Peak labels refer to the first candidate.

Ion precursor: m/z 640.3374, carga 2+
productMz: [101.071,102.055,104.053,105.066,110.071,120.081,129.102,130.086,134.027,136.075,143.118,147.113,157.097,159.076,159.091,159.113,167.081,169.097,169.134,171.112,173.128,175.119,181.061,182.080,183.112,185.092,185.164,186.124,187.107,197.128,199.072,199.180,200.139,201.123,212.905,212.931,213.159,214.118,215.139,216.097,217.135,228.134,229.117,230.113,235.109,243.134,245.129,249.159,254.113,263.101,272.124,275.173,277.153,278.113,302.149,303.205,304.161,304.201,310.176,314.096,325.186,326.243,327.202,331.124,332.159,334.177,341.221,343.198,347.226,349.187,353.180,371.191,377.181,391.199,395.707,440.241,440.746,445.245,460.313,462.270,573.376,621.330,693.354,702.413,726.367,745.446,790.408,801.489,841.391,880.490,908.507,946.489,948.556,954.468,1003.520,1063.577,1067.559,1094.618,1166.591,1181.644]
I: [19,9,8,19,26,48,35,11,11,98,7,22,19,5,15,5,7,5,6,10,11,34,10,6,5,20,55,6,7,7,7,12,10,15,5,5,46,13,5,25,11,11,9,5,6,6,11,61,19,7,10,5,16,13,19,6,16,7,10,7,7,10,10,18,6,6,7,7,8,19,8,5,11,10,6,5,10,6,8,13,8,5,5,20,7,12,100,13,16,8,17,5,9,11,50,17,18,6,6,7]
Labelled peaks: y1 (175.119), y2 (304.161), y5 (693.354), y6 (790.408), y6^2 (395.707), y7^2 (445.245), y8 (946.489), y9 (1003.520), y10 (1166.591), b2 (277.153), b3 (334.177), b4 (391.199), a2 (249.159), int. GGV (214.118), int. YGG (278.113), int. YGGV (377.181), imm E (102.055), imm F (120.081), imm Y (136.075)
Sequence: LYGGVPFIEER, secure, 99%
Bond coverage: 8 of 10
From protein: CTP synthase (CTPS2, A0A5F4WHC4)
Location: 466-476
Taxon: Callithrix jacchus
Precursor neutral mass: 1278.660 Da

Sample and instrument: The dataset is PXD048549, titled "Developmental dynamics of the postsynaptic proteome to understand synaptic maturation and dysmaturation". Species listed for the study: Callithrix jacchus and Mus musculus. Sample conditions: health: normal; time: adult; extract: postsynaptic density fraction. The protease used was trypsin. Acquisition details: instrument Q Exactive HF-X, fragmentation HCD.